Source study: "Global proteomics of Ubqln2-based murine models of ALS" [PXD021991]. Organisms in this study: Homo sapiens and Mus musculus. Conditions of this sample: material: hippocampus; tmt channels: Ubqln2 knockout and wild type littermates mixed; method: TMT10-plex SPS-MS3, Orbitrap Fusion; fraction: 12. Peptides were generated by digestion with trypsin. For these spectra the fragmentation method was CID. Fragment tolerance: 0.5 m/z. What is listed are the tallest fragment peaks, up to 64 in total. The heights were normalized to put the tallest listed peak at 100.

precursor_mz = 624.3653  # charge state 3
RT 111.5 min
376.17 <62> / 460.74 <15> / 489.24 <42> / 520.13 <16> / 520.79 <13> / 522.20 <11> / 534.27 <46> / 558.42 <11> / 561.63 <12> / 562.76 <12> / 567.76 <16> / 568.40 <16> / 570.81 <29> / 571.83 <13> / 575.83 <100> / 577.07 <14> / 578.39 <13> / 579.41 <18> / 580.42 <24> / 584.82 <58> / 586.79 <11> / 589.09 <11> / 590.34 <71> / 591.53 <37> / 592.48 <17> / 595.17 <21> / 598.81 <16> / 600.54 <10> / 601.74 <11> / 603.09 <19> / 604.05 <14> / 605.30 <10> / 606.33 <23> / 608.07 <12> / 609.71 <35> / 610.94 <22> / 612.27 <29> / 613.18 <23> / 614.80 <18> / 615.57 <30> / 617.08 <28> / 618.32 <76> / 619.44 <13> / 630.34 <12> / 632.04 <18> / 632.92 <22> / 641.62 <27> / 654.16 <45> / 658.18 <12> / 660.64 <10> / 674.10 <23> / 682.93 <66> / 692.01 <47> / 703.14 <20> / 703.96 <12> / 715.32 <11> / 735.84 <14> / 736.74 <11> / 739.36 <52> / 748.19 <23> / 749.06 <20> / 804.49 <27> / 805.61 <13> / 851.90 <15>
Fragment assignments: 376.17 [y1], 489.24 [y2], 590.34 [y3], 804.49 [y5], 595.17 [b3], 460.74 [b7(2+)], 534.27 [b8(2+)], 584.82 [b9(2+)], 692.01 [b11(2+)], 575.83 [b9-18(2+)], 682.93 [b11-18(2+)], 739.36 [b12-18(2+)], 618.32 [parent-18(3+)], 805.61 [y5 13C]
Best hit: (+229.16)-VHEPGNGFTLTIK(+229.16)
Confidence: low, 50%
Could also be: (+229.16)-VHEPGNGFTITIK(+229.16) (low, 50%)
Leucine and isoleucine cannot be told apart here.
Neutral mass: 1870.074 Da